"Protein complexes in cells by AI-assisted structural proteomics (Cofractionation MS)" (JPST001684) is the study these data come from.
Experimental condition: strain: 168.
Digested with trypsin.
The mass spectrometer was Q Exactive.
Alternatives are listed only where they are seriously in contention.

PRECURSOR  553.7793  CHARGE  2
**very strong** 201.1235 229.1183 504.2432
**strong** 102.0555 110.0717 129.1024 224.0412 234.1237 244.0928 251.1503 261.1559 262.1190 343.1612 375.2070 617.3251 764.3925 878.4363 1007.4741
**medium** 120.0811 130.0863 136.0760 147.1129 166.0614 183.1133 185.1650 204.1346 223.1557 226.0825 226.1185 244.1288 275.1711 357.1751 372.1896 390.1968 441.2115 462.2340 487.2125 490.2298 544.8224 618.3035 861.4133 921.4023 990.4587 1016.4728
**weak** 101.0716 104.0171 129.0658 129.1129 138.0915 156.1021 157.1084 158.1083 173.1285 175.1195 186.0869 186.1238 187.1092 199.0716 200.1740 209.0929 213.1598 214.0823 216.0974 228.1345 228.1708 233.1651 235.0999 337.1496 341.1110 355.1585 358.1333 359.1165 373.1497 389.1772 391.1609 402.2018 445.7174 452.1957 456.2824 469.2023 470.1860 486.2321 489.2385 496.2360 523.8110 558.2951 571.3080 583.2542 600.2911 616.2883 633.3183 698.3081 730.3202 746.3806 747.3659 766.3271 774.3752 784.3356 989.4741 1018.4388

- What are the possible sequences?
  VENFINENK
How sure: 0.99
Alternative assignments: n/a

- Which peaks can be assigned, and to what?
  [(102.06, "imm. E"), (120.08, "imm. F"), (129.10, "y1-H2O"), (130.09, "y1-NH3"), (147.11, "y1"), (201.12, "a2"), (216.10, "int. EN-CO"), (226.08, "int. EN-H2O"), (228.13, "int. IN"), (229.12, "b2"), (234.12, "int. NF-CO"), (244.09, "int. EN"), (244.13, "y2-NH3"), (261.16, "y2"), (262.12, "int. NF"), (343.16, "b3"), (357.18, "int. INE"), (358.13, "int. NEN"), (372.19, "y3-H2O"), (373.15, "int. ENF-H2O"), (390.20, "y3"), (391.16, "int. ENF"), (462.23, "a4"), (486.23, "y4-H2O"), (487.21, "y4-NH3"), (490.23, "b4"), (504.24, "y4"), (617.33, "y5"), (746.38, "y6-H2O"), (747.37, "y6-NH3"), (764.39, "y6"), (861.41, "y7-NH3"), (878.44, "y7"), (989.47, "y8-H2O"), (990.46, "y8-NH3"), (1007.47, "y8")]